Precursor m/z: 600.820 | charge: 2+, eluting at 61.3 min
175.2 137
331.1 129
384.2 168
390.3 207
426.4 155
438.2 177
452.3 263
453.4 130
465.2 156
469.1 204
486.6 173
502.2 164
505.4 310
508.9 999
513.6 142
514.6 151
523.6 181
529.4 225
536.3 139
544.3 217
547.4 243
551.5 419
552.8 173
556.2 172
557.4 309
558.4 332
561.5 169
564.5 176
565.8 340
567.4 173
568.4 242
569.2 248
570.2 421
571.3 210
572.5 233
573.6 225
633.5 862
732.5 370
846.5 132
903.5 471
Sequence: LALGNVQDGSAR
Match confidence: almost certain, 99%
Mods: none | Elemental formula: C49H85N17O18 | Monoisotopic mass: 1199.6258 Da | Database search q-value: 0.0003 | Measured neutral mass: 1199.625 Da | Order taken from the database: G9-A11
Labelled peaks:
y1	175.2
y4	390.3
b5-17 or y9^2+	452.3
y5	505.4
y10^2+	508.9
y11^2+	544.3
b6	568.4
y6	633.5
y7	732.5
y8	846.5
y9	903.5

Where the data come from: The study's record names Triticum aestivum and [Pennisetum] glaucum subsp. monodii. Recorded for this sample: extract: total protein, SDS-PAGE pre-fractionated, in-gel tryptic digest. Enzyme used for proteolysis: trypsin. Setup: LTQ Orbitrap Elite, CID. Expect fragment mass errors of up to 0.5 m/z.